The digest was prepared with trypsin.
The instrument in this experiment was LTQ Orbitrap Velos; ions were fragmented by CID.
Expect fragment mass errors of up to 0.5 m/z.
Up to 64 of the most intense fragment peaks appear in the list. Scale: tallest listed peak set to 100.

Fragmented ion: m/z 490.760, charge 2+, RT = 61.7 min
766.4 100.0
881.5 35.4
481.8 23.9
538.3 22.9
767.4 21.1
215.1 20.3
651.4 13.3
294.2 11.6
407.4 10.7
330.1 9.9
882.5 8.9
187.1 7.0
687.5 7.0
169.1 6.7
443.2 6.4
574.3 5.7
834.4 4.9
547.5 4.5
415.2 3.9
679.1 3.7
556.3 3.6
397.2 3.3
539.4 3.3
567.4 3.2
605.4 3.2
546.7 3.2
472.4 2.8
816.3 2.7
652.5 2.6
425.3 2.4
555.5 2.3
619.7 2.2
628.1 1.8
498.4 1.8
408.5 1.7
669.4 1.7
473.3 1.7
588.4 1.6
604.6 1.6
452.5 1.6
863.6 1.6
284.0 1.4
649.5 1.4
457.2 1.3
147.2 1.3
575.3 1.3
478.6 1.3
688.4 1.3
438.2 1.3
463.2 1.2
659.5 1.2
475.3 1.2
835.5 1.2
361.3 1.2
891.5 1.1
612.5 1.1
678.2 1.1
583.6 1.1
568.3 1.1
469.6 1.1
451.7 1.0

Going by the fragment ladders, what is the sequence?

The uncharged mass of the precursor at m/z 490.760 (2+) is 979.505 Da.

Start at 19.018 (water plus a proton) and follow the y series from the C-terminus:
y2 294.2: +275.2 = maybe F + K/Q, or K/Q + M(+15.99); order not shown
y3 407.4: +113.2 = L/I
y4 538.3: +130.9 = M
y5 651.4: +113.1 = L/I
y6 766.4: +115.0 = D
y7 881.5: +115.1 = D
Final y -> MH+: 99.0 = V

b series, read from the N-terminus, starting from a proton (1.007):
b2 215.1: +214.1 = maybe D + V, or L/I + T; order not shown
b3 330.1: +115.0 = D
b4 443.2: +113.1 = L/I
b5 574.3: +131.1 = M
b6 687.5: +113.2 = L/I
b7 834.4: +146.9 = F
Delta (MH+ - H2O - last b): 128.1 = K/Q

The matching sequence is VDDLMIFK, which has a calculated mass of 979.505 Da. The masses do not tell L from I or K from Q, so that choice is not read from the ladders.

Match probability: 95%
Competing matches: VDDIIMFK [5%]
Ion assignments, assuming the first: 766.4 = y6, 881.5 = y7, 481.8 = precursor-H2O^2+, 538.3 = y4, 767.4 = y6 isotope, 215.1 = b2, 651.4 = y5, 294.2 = y2, 407.4 = y3, 330.1 = b3, 882.5 = y7 isotope, 187.1 = a2, 687.5 = b6, 443.2 = b4, 574.3 = b5, 834.4 = b7, 415.2 = a4, 556.3 = b5-H2O, 539.4 = y4 isotope, 816.3 = b7-H2O, 652.5 = y5 isotope, 425.3 = b4-H2O, 408.5 = y3 isotope, 575.3 = b5 isotope, 688.4 = b6 isotope, 835.5 = b7 isotope